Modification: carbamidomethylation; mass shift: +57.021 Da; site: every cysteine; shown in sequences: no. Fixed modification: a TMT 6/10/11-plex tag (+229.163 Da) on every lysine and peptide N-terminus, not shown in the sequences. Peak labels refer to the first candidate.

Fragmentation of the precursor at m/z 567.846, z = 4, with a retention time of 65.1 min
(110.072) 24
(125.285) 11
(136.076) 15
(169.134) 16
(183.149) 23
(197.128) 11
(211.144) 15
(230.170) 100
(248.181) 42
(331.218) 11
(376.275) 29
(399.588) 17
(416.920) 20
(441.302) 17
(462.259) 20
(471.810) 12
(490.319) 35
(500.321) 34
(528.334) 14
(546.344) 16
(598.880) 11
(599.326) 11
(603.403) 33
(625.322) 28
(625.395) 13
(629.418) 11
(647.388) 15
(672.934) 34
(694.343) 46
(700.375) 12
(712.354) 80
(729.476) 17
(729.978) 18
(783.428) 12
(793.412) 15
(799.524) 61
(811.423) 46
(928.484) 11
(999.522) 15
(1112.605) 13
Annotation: {"y1": 376.28, "y2": 490.32, "y3": 603.40, "y5": 799.52, "y7++": 629.42, "y8++": 672.93, "y9++": 729.48, "b1": 331.22, "b2": 462.26, "b3": 625.32, "b4": 712.35, "b5": 811.42, "b4-H2O": 694.34, "b5-H2O": 793.41, "a5": 783.43, "internal-PV-CO": 169.13, "internal-PV": 197.13, "internal-STK-H2O": 528.33, "internal-STK": 546.34, "imm Y": 136.08, "whole tag": 230.17, "y9++ isotope": 729.98}
Assignment: TMYSVLSTKPVLNK
Probability correct: 0.99
Formula: C95[13C]12H181N20[15N]3O27S | Explained intensity: 68% | Cleavages seen: 11 of 13 | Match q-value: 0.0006 | Organism: Gadus morhua | Precursor neutral mass: 2267.355 Da | Residues whose order the peaks leave open: T8-K9, P10-V11

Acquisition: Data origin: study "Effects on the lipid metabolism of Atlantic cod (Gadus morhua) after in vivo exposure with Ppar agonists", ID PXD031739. Organism of origin: Gadus morhua. Experimental condition: material: liver. Proteolytic enzyme: trypsin. Mass spectrometer: Q Exactive. Fragmentation method: HCD.